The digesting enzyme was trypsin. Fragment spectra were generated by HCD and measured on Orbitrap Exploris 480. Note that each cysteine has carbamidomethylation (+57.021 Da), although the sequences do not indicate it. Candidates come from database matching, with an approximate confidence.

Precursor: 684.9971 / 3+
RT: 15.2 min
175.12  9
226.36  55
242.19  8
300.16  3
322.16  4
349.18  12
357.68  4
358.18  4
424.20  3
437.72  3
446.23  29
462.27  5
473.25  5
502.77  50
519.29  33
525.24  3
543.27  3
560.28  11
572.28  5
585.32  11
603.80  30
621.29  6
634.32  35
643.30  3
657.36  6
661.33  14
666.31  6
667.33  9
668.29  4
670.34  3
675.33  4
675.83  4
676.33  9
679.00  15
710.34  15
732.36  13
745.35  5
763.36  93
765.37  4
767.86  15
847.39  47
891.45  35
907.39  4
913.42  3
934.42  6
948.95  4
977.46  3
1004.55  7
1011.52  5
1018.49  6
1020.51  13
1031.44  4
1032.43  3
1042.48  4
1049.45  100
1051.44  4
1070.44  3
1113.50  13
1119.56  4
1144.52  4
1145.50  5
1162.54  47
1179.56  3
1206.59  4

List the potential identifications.
RSQTSTADSDLKEDGISSR
Match confidence: high

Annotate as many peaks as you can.
1049.45 (b_10); 763.36 (y_7); 502.77 (y_9^2); 847.39 (b_8); 1162.54 (b_11); 634.32 (y_6); 891.45 (y_8); 519.29 (y_5); 603.80 (y_11^2); 446.23 (y_8^2); 679.00 (precursor-18^3); 767.86 (b_14^2); 710.34 (b_13^2); 661.33 (b_6); 732.36 (b_7); 349.18 (y_3); 560.28 (b_5); 175.12 (y_1); 242.19 (internal-LK); 1004.55 (y_9); 934.42 (b_9); 473.25 (b_4); 745.35 (y_7-18); 1145.50 (b_11-17); 462.27 (y_4); 357.68 (b_7-18^2); 358.18 (b_7-17^2); 948.95 (y_18^2); 1119.56 (y_10); 1144.52 (b_11-18); 322.16 (b_6-18^2); 1206.59 (y_11); 1031.44 (b_10-18); 437.72 (y_8-17^2); 1032.43 (b_10-17); 424.20 (b_8^2); 525.24 (b_10^2)

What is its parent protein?
MAP/microtubule affinity-regulating kinase 3 (MARK3, P27448), residues 435 to 453.

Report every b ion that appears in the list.
b4, b5, b6, b7, b8, b9, b10, b11, b13 and b14.

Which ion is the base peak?
m/z 1049.45 is identified as b_10, representing the first 10 residues (RSQTSTADSD), charge 1+.

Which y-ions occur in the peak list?
y1, y3, y4, y5, y6, y7, y8, y9, y10, y11 and y18.